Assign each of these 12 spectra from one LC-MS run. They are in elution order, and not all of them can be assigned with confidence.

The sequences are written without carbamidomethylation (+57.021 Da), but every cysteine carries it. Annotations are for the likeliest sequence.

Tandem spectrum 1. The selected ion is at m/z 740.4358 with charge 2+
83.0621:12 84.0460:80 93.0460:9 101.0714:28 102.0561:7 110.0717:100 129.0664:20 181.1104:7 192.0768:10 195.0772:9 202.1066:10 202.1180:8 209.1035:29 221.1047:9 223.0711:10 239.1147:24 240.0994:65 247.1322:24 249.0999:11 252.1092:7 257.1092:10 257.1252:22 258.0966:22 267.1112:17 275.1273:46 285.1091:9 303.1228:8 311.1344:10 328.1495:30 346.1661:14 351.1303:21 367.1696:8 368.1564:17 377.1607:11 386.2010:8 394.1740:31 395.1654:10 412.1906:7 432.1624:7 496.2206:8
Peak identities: no ion series assigned
Call: unassigned

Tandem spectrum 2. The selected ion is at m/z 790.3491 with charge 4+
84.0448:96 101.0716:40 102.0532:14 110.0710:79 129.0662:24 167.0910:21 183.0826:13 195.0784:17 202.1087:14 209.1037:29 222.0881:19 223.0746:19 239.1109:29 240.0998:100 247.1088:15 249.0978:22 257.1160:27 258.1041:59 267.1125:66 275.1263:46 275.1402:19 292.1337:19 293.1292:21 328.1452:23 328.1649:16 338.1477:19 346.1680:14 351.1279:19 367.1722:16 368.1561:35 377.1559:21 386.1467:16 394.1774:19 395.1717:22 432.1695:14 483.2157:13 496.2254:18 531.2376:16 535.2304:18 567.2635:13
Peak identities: no ion series assigned
Call: no reliable match

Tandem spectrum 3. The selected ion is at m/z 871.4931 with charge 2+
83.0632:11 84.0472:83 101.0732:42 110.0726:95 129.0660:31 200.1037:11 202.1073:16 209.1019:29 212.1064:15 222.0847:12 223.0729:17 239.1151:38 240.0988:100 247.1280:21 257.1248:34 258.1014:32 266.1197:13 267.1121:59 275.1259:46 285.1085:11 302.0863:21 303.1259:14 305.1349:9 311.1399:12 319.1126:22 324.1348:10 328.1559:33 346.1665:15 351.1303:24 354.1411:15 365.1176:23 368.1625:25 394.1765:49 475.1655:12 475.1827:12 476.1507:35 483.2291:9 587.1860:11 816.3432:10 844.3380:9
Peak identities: no ion series assigned
Call: unassigned

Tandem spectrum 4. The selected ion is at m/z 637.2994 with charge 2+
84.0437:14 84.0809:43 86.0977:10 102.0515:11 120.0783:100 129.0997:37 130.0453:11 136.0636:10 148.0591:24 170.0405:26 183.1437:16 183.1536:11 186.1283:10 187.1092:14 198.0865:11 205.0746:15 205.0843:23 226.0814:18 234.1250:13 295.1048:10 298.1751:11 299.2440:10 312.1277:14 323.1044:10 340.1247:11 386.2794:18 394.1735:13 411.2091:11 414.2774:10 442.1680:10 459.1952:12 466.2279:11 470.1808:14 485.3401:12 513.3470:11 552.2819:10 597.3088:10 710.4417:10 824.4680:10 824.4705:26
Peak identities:
ion	m/z
y1	148.0591
y2	205.0843
b4	414.2774
b5	513.3470
y1-18	130.0453
b3-17	298.1751
b7-98	710.4417
b8-98	824.4680
a4	386.2794
a5	485.3401
immonium E-18	84.0437
immonium K-17	84.0809
immonium F	120.0783
Call: KVSVVS[Phospho]QNFGE
Confidence: 0.95

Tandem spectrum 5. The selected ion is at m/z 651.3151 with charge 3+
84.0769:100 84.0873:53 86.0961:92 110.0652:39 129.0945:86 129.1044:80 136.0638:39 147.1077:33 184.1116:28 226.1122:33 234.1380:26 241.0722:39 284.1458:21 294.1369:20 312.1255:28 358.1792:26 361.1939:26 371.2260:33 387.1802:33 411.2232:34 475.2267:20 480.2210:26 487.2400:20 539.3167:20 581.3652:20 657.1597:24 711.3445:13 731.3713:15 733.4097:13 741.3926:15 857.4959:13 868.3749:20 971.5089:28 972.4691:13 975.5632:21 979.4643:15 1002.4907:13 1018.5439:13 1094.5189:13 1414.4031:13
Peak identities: no ion series assigned
Call: none found

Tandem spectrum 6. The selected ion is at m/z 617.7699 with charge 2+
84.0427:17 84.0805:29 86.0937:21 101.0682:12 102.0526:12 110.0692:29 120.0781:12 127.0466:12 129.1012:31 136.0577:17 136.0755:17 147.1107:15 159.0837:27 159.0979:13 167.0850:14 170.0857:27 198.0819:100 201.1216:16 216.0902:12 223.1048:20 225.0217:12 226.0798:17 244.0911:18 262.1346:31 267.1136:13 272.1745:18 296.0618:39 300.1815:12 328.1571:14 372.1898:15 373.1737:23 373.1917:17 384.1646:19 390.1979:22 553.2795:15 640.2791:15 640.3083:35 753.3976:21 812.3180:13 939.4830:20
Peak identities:
ion	m/z
y1	147.1107
y2	262.1346
y3	390.1979
y4	553.2795
y5	640.2791
y6	753.3976
y7	939.4830
b2	225.0217
b3	296.0618
y1-18	129.1012
y3-18	372.1898
y3-17	373.1737
b2-98	127.0466
b3-98	198.0819
b4-98	384.1646
int(LS)	201.1216
int(QD)	244.0911
immonium Q-17	84.0427
immonium K-17	84.0805
immonium L/I	86.0937
immonium Q	101.0682
immonium Y	136.0755
Call: S[Phospho]GAWLSYQDK
Confidence: 0.99

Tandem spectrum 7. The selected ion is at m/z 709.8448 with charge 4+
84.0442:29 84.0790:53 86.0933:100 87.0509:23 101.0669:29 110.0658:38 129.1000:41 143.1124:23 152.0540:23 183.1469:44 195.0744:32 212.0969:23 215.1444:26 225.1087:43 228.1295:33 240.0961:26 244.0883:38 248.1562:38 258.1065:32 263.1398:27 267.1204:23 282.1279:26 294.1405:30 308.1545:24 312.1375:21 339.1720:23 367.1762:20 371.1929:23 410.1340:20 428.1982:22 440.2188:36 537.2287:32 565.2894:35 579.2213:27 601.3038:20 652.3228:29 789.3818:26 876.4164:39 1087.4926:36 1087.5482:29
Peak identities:
ion	m/z
y5	565.2894
y6	652.3228
y7	789.3818
y8	876.4164
immonium E-18	84.0442
immonium K-17	84.0790
Call: GLQELNEINANPLNDNPNSHSSTETK
Confidence: 0.85

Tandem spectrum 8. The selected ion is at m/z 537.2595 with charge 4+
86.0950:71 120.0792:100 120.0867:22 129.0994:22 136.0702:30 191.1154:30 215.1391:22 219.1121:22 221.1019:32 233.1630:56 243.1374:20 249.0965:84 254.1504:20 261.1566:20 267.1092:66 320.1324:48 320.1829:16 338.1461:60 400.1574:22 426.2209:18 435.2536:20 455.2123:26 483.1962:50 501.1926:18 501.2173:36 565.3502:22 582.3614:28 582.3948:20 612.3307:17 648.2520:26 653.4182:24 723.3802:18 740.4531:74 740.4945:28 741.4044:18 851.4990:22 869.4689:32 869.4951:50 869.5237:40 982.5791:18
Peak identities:
ion	m/z
b2	267.1092
b3	338.1461
b4	501.2173
b5	648.2520
y1-18	129.0994
y5-98	582.3614
y6-98	653.4182
y7-98	740.4531
y8-98	869.4951
y8-98^2+	435.2536
y9-98	982.5791
b2-18	249.0965
b3-18	320.1324
b4-18	483.1962
int(AF-28)	191.1154
int(IE-28)	215.1391
int(AF)	219.1121
int(FI-28)	233.1630
int(IE)	243.1374
int(FI)	261.1566
immonium L/I	86.0950
immonium F	120.0792
Call: EHAYM[Oxidation]LSAFIESAPRT[Phospho]VK
Confidence: 0.35

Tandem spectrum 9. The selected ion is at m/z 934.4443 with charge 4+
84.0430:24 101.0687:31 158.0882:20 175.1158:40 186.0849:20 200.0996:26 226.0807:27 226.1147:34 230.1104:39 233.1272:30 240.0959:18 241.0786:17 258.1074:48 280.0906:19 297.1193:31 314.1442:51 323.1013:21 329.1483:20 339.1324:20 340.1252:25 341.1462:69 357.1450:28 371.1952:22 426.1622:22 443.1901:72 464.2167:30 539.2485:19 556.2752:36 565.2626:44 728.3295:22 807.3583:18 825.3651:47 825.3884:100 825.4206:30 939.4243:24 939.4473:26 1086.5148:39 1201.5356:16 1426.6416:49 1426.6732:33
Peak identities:
ion	m/z
y1	175.1158
y4	464.2167
y5	565.2626
y6	728.3295
y7	825.3651
y8	939.4243
y9	1086.5148
y10	1201.5356
y12	1426.6416
b2	186.0849
b3	314.1442
b4	443.1901
b5	556.2752
y7-18	807.3583
b3-17	297.1193
b4-17	426.1622
b5-17	539.2485
a2	158.0882
int(QE-18)	240.0959
int(QE)	258.1074
int(AQE)	329.1483
int(PQD)	341.1462
int(QEI)	371.1952
immonium E-18	84.0430
immonium Q	101.0687
Call: NAQEIVTQAQSLNNQQNNQNAPQDFNPYTSSDR
Confidence: 0.90

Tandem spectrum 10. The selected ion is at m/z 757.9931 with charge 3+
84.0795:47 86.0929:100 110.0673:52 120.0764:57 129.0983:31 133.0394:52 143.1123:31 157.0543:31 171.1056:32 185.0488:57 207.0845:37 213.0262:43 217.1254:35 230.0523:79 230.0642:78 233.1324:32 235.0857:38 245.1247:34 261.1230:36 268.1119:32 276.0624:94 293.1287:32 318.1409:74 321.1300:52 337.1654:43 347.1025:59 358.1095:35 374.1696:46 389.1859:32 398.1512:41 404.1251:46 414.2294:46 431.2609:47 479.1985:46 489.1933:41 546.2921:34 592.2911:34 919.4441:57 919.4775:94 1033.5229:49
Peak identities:
ion	m/z
y4	431.2609
y5	546.2921
y8	919.4441
y9	1033.5229
b2	276.0624
b3	347.1025
b4	404.1251
y4-17	414.2294
a1	133.0394
int(PFE)	374.1696
int(AGIM[Oxidation])	389.1859
int(PFED)	489.1933
immonium K-17	84.0795
Call: CDAGIM[Oxidation]IS[Phospho]ASHNPFEDNGIK
Confidence: 0.45
Next best: CDAGIM[Oxidation]ISAS[Phospho]HNPFEDNGIK (0.40)
The doubt is over which residue is modified.

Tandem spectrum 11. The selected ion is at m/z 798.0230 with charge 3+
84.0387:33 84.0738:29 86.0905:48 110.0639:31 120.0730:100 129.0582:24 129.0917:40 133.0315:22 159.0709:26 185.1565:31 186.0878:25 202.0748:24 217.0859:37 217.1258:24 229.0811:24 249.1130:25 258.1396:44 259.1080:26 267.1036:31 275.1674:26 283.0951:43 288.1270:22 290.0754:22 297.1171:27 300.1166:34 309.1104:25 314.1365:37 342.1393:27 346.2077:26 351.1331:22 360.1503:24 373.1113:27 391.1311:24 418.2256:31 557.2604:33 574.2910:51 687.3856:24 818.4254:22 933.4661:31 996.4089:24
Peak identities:
ion	m/z
y2	275.1674
y3	346.2077
y5	574.2910
y6	687.3856
y7	818.4254
y8	933.4661
b2	202.0748
b9	996.4089
y2-17	258.1396
y5-17	557.2604
int(CET)	391.1311
Call: NSCETFGAEFSAASDMINNAQK
Confidence: 0.45
Next best: NSCETFGAEFSAASDMLNNAQK (0.45)
These differ only by I and L, which have the same mass.

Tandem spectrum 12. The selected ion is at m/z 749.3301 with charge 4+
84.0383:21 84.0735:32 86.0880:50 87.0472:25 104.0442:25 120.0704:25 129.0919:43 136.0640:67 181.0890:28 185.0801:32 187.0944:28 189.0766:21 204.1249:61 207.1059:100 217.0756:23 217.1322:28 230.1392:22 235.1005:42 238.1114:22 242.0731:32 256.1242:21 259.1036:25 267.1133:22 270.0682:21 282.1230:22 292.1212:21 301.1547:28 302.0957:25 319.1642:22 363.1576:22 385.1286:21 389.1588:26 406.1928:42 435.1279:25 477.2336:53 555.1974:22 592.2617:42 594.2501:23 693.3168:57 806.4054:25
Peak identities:
ion	m/z
y3	319.1642
y4	406.1928
y5	477.2336
y6	592.2617
y7	693.3168
y8	806.4054
b2	235.1005
y3-18	301.1547
y4-17	389.1588
a2	207.1059
int(SGN)	259.1036
Call: SFSSSGNNGGNGNGNINTAYQM[Oxidation]LTDASDGK
Confidence: 0.60

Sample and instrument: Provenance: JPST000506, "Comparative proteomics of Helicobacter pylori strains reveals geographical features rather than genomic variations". Sample details: organism: Helicobacter pylori. Enzyme used for proteolysis: trypsin.